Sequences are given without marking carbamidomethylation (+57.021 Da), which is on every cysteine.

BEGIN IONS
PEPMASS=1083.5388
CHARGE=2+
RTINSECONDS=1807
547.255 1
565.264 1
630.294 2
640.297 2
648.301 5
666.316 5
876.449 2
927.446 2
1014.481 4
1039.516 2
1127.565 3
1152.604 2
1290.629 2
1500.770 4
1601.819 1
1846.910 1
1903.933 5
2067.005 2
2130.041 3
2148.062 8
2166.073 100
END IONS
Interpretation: VYGSGTTPLYLSSTVNYDTK
Match confidence: 99%
Chemical formula: C97H148N22O34; Monoisotopic mass: 2165.0528 Da; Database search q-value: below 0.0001; Measured neutral mass: 2165.063 Da
Labelled peaks:
  640.297 y5
  927.446 y8
  1014.481 y9
  1127.565 y10
  1290.629 y11
  1500.770 y13
  1601.819 y14
  1846.910 y17
  1903.933 y18
  2067.005 y19
  565.264 b6
  666.316 b7
  876.449 b9
  1039.516 b10
  1152.604 b11
  547.255 b6-H2O
  648.301 b7-H2O
  2166.073 p

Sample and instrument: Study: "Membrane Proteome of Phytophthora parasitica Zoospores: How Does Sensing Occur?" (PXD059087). The analysed material came from Phytophthora nicotianae. Digestion: trypsin. Instrument | timsTOF Pro.